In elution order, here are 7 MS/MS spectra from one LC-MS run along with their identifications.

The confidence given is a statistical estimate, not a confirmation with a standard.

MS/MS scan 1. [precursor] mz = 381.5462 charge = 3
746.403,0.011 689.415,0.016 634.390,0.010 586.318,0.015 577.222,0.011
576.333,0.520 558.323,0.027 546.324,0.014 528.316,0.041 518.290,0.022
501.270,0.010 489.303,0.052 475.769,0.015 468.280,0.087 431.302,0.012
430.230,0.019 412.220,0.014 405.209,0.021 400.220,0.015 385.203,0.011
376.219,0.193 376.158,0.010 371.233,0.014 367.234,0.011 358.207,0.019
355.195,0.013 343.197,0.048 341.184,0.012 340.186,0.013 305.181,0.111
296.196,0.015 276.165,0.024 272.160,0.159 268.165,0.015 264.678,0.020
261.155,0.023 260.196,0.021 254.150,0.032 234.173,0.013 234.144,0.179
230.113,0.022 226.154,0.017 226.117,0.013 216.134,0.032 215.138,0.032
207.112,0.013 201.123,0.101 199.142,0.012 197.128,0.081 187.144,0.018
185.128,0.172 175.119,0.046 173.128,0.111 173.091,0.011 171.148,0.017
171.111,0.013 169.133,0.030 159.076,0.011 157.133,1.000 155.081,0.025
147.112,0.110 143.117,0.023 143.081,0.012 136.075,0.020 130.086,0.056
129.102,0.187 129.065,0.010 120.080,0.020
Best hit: KPEIM(ox)PGLNK
Match probability: 90%
Bond coverage: 8 of 9
Identified fragments: [(129.10, "y1-H2O"), (130.09, "y1-NH3"), (147.11, "y1"), (216.13, "y4²⁺"), (226.15, "b2"), (261.16, "y2"), (355.20, "b3"), (385.20, "b7²⁺"), (468.28, "b4"), (528.32, "y5")]
Probably co-isolated: AISIAASK, 2+, precursor 380.73. Ions: b2 185.13, y2 234.14, b3 272.16, y3 305.18, y4 376.22, y5 489.30, y6 576.33, y7 689.42

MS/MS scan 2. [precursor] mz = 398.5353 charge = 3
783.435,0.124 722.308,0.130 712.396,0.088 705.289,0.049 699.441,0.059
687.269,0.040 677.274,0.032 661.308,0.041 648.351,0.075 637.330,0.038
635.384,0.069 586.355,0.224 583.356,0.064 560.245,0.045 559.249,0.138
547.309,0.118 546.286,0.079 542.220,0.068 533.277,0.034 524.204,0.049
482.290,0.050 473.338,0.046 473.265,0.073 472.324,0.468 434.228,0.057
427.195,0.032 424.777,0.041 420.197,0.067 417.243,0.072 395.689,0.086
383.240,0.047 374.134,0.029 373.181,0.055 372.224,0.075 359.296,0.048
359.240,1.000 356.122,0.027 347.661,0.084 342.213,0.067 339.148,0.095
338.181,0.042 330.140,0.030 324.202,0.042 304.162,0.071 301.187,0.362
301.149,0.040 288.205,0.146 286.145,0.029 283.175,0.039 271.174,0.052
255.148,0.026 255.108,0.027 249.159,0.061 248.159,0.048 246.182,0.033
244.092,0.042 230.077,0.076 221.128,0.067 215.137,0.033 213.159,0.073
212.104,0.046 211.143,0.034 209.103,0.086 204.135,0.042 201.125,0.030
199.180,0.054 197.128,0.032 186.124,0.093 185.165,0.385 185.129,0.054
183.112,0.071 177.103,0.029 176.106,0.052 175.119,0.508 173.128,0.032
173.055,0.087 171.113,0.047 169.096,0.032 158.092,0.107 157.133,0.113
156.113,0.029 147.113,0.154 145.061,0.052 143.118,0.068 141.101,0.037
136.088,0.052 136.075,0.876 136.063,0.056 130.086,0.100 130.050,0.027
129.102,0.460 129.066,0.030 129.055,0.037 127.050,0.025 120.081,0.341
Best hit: AHPNLDEIER
Match probability: 90%
Bond coverage: 7 of 9
Identified fragments: [(158.09, "y1-NH3"), (175.12, "y1"), (209.10, "b2"), (304.16, "y2"), (417.24, "y3"), (420.20, "b4"), (533.28, "b5"), (546.29, "y4"), (661.31, "y5")]

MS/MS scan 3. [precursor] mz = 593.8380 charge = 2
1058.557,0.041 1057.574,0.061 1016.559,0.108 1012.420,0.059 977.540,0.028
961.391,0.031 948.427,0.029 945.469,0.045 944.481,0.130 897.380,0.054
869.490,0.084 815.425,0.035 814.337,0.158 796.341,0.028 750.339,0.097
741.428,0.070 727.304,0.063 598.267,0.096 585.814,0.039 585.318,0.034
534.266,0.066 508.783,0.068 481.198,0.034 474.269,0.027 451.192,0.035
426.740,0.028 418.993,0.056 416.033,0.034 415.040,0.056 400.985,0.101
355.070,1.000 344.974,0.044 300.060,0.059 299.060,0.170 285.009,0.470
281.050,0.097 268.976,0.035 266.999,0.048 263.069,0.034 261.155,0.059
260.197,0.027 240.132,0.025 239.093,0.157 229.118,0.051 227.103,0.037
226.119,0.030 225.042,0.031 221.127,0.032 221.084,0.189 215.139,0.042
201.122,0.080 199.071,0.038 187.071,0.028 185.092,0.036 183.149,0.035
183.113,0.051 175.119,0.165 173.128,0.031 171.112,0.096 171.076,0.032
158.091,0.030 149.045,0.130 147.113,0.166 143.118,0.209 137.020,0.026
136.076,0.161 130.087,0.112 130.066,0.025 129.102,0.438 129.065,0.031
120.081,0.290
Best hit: GIFQNRPLNK
Match probability: 95%
Bond coverage: 5 of 9
Identified fragments: [(120.08, "imm F"), (129.10, "y1-H2O"), (130.09, "y1-NH3"), (143.12, "a2"), (147.11, "y1"), (171.11, "b2"), (261.16, "y2"), (426.74, "y7-NH3²⁺"), (508.78, "y8²⁺"), (585.32, "precursor-NH3²⁺"), (585.81, "precursor-NH3²⁺ M+1"), (741.43, "y6"), (869.49, "y7"), (1016.56, "y8")]

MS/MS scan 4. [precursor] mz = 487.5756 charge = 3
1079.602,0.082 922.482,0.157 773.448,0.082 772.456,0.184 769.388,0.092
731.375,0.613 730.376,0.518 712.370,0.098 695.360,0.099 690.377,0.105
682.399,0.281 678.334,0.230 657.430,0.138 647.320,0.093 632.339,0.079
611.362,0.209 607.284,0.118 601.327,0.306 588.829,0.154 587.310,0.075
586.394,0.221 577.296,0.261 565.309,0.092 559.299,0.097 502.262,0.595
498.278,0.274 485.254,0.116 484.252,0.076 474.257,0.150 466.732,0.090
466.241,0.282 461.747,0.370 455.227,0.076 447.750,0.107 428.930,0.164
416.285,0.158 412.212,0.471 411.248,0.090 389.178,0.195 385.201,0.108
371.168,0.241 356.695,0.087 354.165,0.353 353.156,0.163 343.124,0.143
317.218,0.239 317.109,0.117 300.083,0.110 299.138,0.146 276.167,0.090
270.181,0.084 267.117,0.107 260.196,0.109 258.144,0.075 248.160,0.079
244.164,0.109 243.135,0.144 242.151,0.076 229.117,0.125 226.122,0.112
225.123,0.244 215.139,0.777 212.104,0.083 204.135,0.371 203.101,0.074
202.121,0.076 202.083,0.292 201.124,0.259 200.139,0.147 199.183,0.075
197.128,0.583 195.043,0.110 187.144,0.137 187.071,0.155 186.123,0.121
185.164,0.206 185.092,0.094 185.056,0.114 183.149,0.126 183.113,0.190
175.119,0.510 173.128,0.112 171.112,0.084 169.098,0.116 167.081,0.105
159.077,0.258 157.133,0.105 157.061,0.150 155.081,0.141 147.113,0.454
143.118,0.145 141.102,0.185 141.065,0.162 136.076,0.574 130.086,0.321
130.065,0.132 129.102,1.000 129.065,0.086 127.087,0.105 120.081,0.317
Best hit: ESAGALYHQELSR
Match probability: 90%
Bond coverage: 5 of 12
Identified fragments: [(136.08, "imm Y"), (175.12, "y1"), (385.20, "y6²⁺"), (466.73, "y7²⁺"), (587.31, "y10²⁺"), (632.34, "y5"), (769.39, "y6")]

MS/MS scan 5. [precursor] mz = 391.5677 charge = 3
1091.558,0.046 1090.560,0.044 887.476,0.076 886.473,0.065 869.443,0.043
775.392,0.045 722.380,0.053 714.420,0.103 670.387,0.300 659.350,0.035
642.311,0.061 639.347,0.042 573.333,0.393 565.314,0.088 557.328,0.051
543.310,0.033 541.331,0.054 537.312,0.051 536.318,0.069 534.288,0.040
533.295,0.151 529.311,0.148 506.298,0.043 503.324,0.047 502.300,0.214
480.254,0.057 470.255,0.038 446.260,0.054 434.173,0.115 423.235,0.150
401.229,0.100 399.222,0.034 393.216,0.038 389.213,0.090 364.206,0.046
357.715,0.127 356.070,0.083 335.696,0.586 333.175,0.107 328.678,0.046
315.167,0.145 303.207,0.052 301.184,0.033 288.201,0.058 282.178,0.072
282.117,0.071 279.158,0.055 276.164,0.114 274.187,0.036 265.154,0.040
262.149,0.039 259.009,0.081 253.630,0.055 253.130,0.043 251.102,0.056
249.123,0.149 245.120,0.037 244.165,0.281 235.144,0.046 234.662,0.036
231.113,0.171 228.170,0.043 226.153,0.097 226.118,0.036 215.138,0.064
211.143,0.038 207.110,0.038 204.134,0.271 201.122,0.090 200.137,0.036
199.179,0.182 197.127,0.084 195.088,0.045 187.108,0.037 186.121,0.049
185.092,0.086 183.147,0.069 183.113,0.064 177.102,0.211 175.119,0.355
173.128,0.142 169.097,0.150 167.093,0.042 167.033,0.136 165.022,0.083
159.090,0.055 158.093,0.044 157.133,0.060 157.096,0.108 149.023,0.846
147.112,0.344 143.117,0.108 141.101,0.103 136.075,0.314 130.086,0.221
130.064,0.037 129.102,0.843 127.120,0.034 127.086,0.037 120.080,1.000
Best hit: VKELAVSIEGK
Match probability: 90%
Bond coverage: 8 of 10
Identified fragments: [(129.10, "y1-H2O"), (130.09, "y1-NH3"), (147.11, "y1"), (167.09, "y3²⁺"), (186.12, "y2-H2O"), (187.11, "y2-NH3"), (204.13, "y2"), (211.14, "b2-NH3"), (228.17, "b2"), (315.17, "y3-H2O"), (333.18, "y3"), (446.26, "y4"), (533.30, "y5"), (537.31, "y10²⁺"), (541.33, "b5")]
Probably co-isolated: IPAIVDR, 2+, precursor 392.24. Ions: y1 175.12, b3 282.18, y3 389.21, y4 502.30, y5 573.33, y6 670.39

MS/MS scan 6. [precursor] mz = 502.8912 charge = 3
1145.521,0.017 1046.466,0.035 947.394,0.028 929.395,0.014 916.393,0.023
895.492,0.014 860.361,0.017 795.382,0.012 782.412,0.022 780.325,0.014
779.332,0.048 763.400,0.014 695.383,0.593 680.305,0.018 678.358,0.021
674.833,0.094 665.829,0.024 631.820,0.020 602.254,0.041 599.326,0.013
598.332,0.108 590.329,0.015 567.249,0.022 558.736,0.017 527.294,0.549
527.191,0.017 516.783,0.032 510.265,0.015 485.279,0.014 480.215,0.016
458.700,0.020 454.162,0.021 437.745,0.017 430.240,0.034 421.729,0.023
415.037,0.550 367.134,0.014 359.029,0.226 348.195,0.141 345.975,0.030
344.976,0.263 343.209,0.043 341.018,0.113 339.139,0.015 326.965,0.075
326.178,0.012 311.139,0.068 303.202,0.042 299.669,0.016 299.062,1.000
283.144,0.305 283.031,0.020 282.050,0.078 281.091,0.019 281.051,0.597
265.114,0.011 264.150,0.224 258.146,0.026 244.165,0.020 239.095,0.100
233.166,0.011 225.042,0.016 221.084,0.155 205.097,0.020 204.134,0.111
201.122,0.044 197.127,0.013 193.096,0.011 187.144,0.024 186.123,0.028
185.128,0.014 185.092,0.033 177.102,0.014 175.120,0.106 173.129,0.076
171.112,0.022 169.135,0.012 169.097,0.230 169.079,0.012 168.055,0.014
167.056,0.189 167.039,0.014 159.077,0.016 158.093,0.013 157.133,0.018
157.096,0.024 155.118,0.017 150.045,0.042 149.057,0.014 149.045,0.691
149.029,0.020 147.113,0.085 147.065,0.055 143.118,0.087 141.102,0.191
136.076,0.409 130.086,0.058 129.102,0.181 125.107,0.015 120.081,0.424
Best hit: FGVSAEHSESWDR
Match probability: 90%
Bond coverage: 7 of 12
Identified fragments: [(120.08, "imm F"), (158.09, "y1-NH3"), (175.12, "y1"), (177.10, "a2"), (205.10, "b2"), (458.70, "y7²⁺"), (558.74, "y9²⁺"), (602.25, "y10²⁺"), (680.31, "y12²⁺"), (779.33, "y6"), (916.39, "y7")]
Probably co-isolated: YFPAPSPAR, 2+, precursor 503.26. Ions: b2 311.14, y3 343.21, y4 430.24, y5 527.29, y6 598.33, y7 695.38

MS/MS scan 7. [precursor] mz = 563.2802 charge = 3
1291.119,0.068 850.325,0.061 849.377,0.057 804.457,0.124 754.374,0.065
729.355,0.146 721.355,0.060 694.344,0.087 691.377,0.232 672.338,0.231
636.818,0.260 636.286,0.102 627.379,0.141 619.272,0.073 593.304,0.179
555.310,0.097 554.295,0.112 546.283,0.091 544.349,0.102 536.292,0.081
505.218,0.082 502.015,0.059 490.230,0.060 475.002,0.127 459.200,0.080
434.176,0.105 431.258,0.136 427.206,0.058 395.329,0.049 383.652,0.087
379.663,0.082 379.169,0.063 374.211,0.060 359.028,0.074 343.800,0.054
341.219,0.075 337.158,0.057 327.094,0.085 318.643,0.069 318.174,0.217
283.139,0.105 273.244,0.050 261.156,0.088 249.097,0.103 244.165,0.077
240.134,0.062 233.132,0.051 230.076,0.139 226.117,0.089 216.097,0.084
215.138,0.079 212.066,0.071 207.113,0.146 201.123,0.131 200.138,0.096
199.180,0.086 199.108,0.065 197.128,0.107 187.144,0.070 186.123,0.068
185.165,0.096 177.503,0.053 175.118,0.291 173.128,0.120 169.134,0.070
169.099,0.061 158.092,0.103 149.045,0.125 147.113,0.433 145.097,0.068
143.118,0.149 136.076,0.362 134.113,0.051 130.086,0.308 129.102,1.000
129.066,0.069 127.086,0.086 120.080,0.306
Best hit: QHANANM(ox)TIM(ox)LIGNK
Match probability: 99%
Bond coverage: 9 of 14
Identified fragments: [(129.10, "y1-H2O"), (130.09, "y1-NH3"), (147.11, "y1"), (249.10, "b2-NH3"), (261.16, "y2"), (318.17, "y3"), (318.64, "b6²⁺"), (337.16, "b3"), (374.21, "int. IM(ox)L"), (383.65, "b7-NH3²⁺"), (431.26, "y4"), (434.18, "b4-NH3"), (490.23, "b9-H2O²⁺"), (505.22, "b5-NH3"), (544.35, "y5"), (627.38, "y6-CH4SO"), (636.29, "b6"), (691.38, "y6"), (804.46, "y7")]

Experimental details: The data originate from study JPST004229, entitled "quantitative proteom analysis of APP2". Organism of origin: Arabidopsis thaliana. The study examines how Rubisco large subunit (RbcL) in Arabidopsis is processed at its N-terminus by chloroplast aminopeptidases (MetAP1C, AMPP2) and the acetyltransferase GNAT7. It asks how disrupting this pathway affects Rubisco assembly, stimulation and stability. This dataset is a quantitative proteome analysis related to AMPP2. Digestion: trypsin. Peptides were fragmented with HCD and the spectra were recorded on Orbitrap Exploris 480.